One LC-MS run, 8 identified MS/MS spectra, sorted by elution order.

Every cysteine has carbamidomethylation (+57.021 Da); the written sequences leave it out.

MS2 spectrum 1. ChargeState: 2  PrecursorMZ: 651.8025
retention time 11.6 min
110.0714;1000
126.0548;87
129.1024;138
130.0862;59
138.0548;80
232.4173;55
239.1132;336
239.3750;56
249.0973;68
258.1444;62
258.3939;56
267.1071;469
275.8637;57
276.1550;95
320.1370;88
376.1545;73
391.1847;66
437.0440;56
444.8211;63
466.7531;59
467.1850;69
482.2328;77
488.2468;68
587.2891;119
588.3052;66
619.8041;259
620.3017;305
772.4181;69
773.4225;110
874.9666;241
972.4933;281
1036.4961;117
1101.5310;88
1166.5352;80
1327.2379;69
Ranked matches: {"HEAEGIM[Oxidation]KDEK": 0.90}
Cleavages seen: 4 of 10
Protein match: Opioid growth factor receptor,Opioid growth factor receptor-like protein 1 (MEDL_47198, A0A8S3TSK0)
Protein's organism: Mytilus edulis
Ions assigned: 110.0714 [immonium H], 129.1024 [y(1)-H2O], 130.0862 [y(1)-NH3], 239.1132 [a(2)], 249.0973 [b(2)-H2O], 258.1444 [y(2)-H2O], 267.1071 [b(2)], 276.1550 [y(2)], 320.1370 [b(3)-H2O], 391.1847 [y(3)], 467.1850 [b(4)], 619.8041 [p-CH4SO++], 620.3017 [p-CH4SO++ isotope], 772.4181 [y(7)-CH4SO], 972.4933 [y(9)-CH4SO], 1036.4961 [y(9)]

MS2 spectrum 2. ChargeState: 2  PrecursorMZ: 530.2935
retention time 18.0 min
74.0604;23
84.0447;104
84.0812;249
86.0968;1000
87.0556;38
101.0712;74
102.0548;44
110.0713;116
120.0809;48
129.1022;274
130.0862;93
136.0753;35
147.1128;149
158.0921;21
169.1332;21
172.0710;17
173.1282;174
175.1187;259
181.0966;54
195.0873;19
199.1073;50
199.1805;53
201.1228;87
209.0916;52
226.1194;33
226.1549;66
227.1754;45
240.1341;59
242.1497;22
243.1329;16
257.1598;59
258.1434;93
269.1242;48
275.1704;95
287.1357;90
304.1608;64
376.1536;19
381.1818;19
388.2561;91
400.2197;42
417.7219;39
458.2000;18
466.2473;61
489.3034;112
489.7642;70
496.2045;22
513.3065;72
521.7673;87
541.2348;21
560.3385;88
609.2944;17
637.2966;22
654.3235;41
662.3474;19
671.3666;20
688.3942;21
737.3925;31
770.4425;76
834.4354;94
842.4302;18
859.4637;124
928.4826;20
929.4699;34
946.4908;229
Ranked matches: {"ISGNQATIQK": 0.99}
Cleavages seen: 9 of 9
Protein match: ARHGAP12_27 (MEDL_5908, A0A8S3Q5G0)
Protein's organism: Mytilus edulis
Ions assigned: 74.0604 [immonium T], 84.0447 [immonium Q-NH3], 84.0812 [immonium K-NH3], 86.0968 [immonium L/I], 87.0556 [immonium N], 101.0712 [immonium Q], 129.1022 [y(1)-H2O], 130.0862 [y(1)-NH3], 147.1128 [y(1)], 172.0710 [int GN], 173.1282 [a(2)], 201.1228 [b(2)], 240.1341 [b(3)-H2O], 242.1497 [int IQ], 257.1598 [y(2)-H2O], 258.1434 [b(3)], 275.1704 [y(2)], 388.2561 [y(3)], 489.3034 [y(4)], 560.3385 [y(5)], 654.3235 [b(7)-H2O], 671.3666 [y(6)-NH3], 688.3942 [y(6)], 842.4302 [y(8)-NH3], 859.4637 [y(8)], 928.4826 [y(9)-H2O], 929.4699 [y(9)-NH3], 946.4908 [y(9)]

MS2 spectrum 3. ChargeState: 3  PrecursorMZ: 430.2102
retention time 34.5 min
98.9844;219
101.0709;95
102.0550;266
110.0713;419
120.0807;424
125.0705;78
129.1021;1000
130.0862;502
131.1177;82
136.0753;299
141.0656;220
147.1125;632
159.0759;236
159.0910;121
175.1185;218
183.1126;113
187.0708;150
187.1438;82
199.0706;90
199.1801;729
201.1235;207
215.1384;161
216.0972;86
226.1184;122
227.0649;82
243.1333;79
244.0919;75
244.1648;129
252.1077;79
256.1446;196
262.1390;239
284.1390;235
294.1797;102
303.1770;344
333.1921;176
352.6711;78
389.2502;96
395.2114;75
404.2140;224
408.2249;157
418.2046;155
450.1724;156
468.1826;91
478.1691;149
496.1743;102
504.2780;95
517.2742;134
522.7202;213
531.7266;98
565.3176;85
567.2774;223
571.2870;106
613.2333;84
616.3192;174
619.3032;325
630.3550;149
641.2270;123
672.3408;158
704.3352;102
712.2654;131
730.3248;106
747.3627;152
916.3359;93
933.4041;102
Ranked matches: {"LIEDNHYAADK": 0.99}
Cleavages seen: 7 of 10
Protein match: Spectrin beta chain (MEDL_33066, A0A8S3SNE2)
Protein's organism: Mytilus edulis
Ions assigned: 102.0550 [immonium E], 110.0713 [immonium H], 129.1021 [y(1)-H2O], 130.0862 [y(1)-NH3], 136.0753 [immonium Y], 147.1125 [y(1)], 199.1801 [a(2)], 262.1390 [y(2)], 284.1390 [y(5)++], 352.6711 [y(6)++], 404.2140 [y(4)], 496.1743 [int EDNH], 522.7202 [y(9)-H2O++], 531.7266 [y(9)++], 567.2774 [y(5)], 704.3352 [y(6)], 933.4041 [y(8)]

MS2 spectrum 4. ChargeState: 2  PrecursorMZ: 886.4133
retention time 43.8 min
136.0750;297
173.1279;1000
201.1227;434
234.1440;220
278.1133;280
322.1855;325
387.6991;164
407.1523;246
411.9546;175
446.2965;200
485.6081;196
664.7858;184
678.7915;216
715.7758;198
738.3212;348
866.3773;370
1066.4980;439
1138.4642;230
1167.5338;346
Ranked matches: {"SLESSTTSIQNSSSESK": 0.90}
Cleavages seen: 6 of 16
Ions assigned: 173.1279 [a(2)], 201.1227 [b(2)], 234.1440 [y(2)], 738.3212 [y(7)], 866.3773 [y(8)], 1066.4980 [y(10)], 1167.5338 [y(11)]

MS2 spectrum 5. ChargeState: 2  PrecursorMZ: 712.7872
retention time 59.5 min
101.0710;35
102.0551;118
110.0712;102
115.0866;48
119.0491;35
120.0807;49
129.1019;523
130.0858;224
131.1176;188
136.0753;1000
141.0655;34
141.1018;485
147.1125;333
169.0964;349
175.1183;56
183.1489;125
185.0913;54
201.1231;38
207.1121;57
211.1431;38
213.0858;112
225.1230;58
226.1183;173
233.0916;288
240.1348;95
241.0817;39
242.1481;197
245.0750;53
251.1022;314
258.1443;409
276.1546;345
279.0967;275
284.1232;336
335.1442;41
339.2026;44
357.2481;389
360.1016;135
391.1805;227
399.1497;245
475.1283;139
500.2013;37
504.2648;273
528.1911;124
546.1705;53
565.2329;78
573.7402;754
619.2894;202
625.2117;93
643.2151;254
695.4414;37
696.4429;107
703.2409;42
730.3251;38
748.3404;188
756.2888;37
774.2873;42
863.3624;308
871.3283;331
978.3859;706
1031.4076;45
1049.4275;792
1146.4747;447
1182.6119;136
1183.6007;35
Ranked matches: {"YDPADDEDLDEK": 0.99}
Cleavages seen: 10 of 11
Protein match: PRKAR (MEDL_1603, A0A8S3PWV4)
Protein's organism: Mytilus edulis
Ions assigned: 102.0551 [immonium E], 129.1019 [y(1)-H2O], 130.0858 [y(1)-NH3], 136.0753 [immonium Y], 141.1018 [int PA-CO], 147.1125 [y(1)], 169.0964 [int PA], 185.0913 [int DP-CO], 213.0858 [int DP], 245.0750 [int DE], 251.1022 [a(2)], 258.1443 [y(2)-H2O], 276.1546 [y(2)], 279.0967 [b(2)], 284.1232 [int DPA], 360.1016 [int DDE], 391.1805 [y(3)], 399.1497 [int DPAD], 475.1283 [int DDED], 504.2648 [y(4)], 528.1911 [int PADDE], 565.2329 [y(10)-NH3++], 573.7402 [y(10)++], 619.2894 [y(5)], 643.2151 [int PADDED], 730.3251 [y(6)-H2O], 748.3404 [y(6)], 863.3624 [y(7)], 978.3859 [y(8)], 1031.4076 [y(9)-H2O], 1049.4275 [y(9)], 1146.4747 [y(10)]

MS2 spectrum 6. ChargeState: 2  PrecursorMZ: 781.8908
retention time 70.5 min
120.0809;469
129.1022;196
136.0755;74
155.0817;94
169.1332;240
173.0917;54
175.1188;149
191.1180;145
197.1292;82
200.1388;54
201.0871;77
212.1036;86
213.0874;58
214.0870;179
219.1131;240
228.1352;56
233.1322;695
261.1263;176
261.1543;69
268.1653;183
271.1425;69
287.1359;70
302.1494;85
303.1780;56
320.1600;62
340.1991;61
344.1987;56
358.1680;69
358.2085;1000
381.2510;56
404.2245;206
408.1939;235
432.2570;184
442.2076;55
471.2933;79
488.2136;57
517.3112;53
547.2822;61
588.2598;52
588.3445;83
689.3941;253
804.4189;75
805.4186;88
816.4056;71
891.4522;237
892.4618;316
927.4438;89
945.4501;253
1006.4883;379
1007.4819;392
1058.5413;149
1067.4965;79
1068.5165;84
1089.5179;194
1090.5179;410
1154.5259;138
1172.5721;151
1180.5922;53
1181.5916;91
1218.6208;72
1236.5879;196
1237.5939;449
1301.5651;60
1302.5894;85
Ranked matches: {"FATANIETEDIPNK": 0.99}
Cleavages seen: 9 of 13
Protein match: Amine oxidase (MEDL_41478, A0A8S3TAR4)
Protein's organism: Mytilus edulis
Ions assigned: 120.0809 [immonium F], 129.1022 [y(1)-H2O], 191.1180 [a(2)], 219.1131 [b(2)], 261.1543 [y(2)], 287.1359 [int TAN], 302.1494 [b(3)-H2O], 320.1600 [b(3)], 340.1991 [y(3)-H2O], 358.2085 [y(3)], 471.2933 [y(4)], 488.2136 [b(5)-NH3], 816.4056 [y(7)], 927.4438 [y(8)-H2O], 945.4501 [y(8)], 1058.5413 [y(9)], 1172.5721 [y(10)]

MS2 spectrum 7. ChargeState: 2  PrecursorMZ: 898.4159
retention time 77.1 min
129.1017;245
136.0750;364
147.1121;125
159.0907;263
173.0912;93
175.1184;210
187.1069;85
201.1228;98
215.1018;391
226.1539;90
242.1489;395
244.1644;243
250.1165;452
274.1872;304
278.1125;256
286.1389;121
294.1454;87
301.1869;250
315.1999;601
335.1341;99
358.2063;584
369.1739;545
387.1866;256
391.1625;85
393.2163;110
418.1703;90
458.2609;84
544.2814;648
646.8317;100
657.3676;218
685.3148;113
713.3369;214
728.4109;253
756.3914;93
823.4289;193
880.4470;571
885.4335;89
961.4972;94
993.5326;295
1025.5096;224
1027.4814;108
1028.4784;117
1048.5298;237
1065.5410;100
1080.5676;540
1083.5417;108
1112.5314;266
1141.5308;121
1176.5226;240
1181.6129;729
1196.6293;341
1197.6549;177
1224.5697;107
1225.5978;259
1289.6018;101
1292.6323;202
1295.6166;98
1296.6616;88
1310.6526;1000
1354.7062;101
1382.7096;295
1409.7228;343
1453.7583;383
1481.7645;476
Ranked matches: {"NYGTALSSGM[Oxidation]IYEVM[Oxidation]K": 0.90}
Cleavages seen: 8 of 15
Protein match: CAND1 (MEDL_44298, A0A8S3TDR3)
Protein's organism: Mytilus edulis
Ions assigned: 129.1017 [y(1)-H2O], 136.0750 [immonium Y], 147.1121 [y(1)], 250.1165 [a(2)], 278.1125 [b(2)], 294.1454 [y(2)], 335.1341 [b(3)], 393.2163 [y(3)], 418.1703 [b(4)-H2O], 458.2609 [y(4)-CH4SO], 685.3148 [y(5)], 1112.5314 [y(10)-CH4SO], 1176.5226 [y(10)], 1289.6018 [y(11)]
Another precursor seems to contribute: VDATVETSLGEKYEVR/2 at m/z 898.45, with 175.1184 [y(1)], 215.1018 [b(2)], 274.1872 [y(2)], 286.1389 [b(3)], 387.1866 [b(4)], 823.4289 [y(6)], 880.4470 [y(7)], 993.5326 [y(8)], 1080.5676 [y(9)], 1181.6129 [y(10)], 1310.6526 [y(11)], 1409.7228 [y(12)]

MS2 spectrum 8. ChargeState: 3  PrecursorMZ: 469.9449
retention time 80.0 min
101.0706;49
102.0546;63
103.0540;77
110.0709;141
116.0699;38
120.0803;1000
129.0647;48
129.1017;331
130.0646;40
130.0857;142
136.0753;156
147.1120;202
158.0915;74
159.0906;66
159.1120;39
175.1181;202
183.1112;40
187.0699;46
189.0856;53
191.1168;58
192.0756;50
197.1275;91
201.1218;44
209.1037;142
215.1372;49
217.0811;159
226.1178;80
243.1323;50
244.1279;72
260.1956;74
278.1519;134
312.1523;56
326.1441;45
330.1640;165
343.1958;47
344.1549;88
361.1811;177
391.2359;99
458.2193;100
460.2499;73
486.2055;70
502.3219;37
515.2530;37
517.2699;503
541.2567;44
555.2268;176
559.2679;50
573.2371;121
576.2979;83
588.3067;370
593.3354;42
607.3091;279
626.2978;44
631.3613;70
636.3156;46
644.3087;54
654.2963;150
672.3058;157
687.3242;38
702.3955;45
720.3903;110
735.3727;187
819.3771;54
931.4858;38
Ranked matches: {"KHLVDLAELELK": 0.90}
Cleavages seen: 6 of 11
Protein match: SNX5_6_32 (MEDL_42952, A0A8S3TG69)
Protein's organism: Mytilus edulis
Ions assigned: 102.0546 [immonium E], 110.0709 [immonium H], 129.1017 [y(1)-H2O], 130.0857 [y(1)-NH3], 147.1120 [y(1)], 260.1956 [y(2)], 502.3219 [y(4)], 593.3354 [b(5)], 631.3613 [y(5)], 702.3955 [y(6)]

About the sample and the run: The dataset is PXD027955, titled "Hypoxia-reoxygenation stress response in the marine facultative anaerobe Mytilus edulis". The specimen is from Mytilus edulis. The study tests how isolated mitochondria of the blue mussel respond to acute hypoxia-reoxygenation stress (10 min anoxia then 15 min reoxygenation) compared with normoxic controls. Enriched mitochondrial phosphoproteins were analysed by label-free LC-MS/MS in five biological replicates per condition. Sample details: material: digestive gland mitochondria; extract: phosphoprotein enrichment; treatment: normoxic control. Enzyme used for proteolysis: trypsin. Note that the instrument was Q Exactive.